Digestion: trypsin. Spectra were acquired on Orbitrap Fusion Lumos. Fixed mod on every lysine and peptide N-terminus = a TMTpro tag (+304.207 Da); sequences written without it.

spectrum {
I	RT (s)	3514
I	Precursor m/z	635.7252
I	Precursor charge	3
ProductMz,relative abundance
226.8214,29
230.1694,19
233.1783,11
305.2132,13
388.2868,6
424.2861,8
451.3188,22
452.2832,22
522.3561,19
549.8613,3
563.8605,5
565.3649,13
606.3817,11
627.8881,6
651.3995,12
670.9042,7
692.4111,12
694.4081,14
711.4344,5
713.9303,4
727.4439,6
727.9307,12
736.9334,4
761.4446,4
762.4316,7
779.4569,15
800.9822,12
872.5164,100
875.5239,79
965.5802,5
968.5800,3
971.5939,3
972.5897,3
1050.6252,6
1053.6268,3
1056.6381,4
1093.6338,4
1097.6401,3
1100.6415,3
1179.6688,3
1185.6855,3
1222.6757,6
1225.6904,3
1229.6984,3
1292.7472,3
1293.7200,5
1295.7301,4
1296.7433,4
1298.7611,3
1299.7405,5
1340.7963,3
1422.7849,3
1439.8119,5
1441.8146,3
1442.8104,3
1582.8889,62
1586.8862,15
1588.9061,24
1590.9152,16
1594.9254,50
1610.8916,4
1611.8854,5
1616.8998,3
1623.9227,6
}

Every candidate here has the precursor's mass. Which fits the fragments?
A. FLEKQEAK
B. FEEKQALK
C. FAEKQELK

Answer: A
Match counts for b and y ions: 15 for A, 4 for B and 4 for C.

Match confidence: confident, 99%
What each peak is: 451.3188 y1 | 522.3561 y2 | 651.3995 y3 | 779.4569 y4 | 606.3817 y5++ | 1340.7963 y6 | 670.9042 y6++ | 727.4439 y7++ | 452.2832 b1 | 565.3649 b2 | 694.4081 b3 | 563.8605 b4++ | 627.8881 b5++ | 692.4111 b6++ | 727.9307 b7++ | 761.4446 y4-H2O | 762.4316 y4-NH3 | 424.2861 a1 | 305.2132 intact tag